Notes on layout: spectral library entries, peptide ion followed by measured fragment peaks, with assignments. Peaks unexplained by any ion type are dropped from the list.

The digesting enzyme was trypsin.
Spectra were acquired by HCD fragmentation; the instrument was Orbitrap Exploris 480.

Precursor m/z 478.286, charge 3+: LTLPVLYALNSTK
-----
129.102	385 y1-H2O
130.086	143 y1-NH3
136.075	999 imm. Y
147.112	272 y1
187.144	288 a2
197.128	296 b2-H2O
215.139	181 b2
248.161	138 y2
310.212	278 b3-H2O
335.192	81 y3
449.238	183 y4
506.335	142 b5-H2O
524.344	108 b5
562.322	255 y5
619.420	90 b6-H2O
633.356	448 y6
796.417	344 y7
909.501	122 y8
-----
Probability correct: 99%

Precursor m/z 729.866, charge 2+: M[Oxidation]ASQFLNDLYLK
-----
101.071	143 imm. Q
120.081	203 imm. F
129.102	598 y1-H2O
130.087	133 y1-NH3
136.076	288 imm. Y
147.113	363 y1
155.081	188 b2-CH4SO
191.085	852 a2
219.080	999 b2
260.197	484 y2
306.111	188 b3
423.262	206 y3
536.349	128 y4
651.379	107 y5
765.415	338 y6
878.499	449 y7
1025.567	486 y8
1136.602	162 y9-NH3
1153.624	225 y9
1240.660	461 y10
-----
Probability correct: 99%

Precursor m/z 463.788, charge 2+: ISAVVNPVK
-----
129.102	983 y1-H2O
130.086	292 y1-NH3
147.113	655 y1
173.128	450 a2
183.113	237 b2-H2O
201.124	377 b2
246.181	470 y2
254.149	219 b3-H2O
343.235	412 y3
457.278	147 y4
556.347	319 y5
655.420	199 y6
726.451	724 y7
813.483	999 y8
-----
Probability correct: 99%

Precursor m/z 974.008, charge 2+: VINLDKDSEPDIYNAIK
-----
129.102	460 y1-H2O
130.087	157 y1-NH3
136.075	179 imm. Y
147.113	418 y1
185.165	497 a2
200.139	149 int IN-CO
213.159	394 b2
228.134	323 int IN
260.197	364 y2
327.203	959 b3
331.233	227 y3
343.161	218 int NLD
440.288	151 b4
445.277	238 y4
555.314	258 b5
608.339	344 y5
670.339	170 b12++
696.854	198 y12++
721.428	340 y6
798.434	353 b7
810.908	158 y14++
811.411	194 y14++ isotope
844.411	374 b15++
844.911	426 b15++ isotope
867.933	556 y15++
868.430	748 y15++ isotope
924.475	153 y16++
933.503	999 y8
964.999	257 parent-H2O++
965.493	526 parent-NH3++
996.502	151 b9-H2O
1014.508	550 b9
1062.538	172 y9
1149.575	486 y10
1226.587	275 b11
1264.606	696 y11
1339.677	235 b12
1392.705	324 y12
1507.727	477 y13
-----
Probability correct: 99%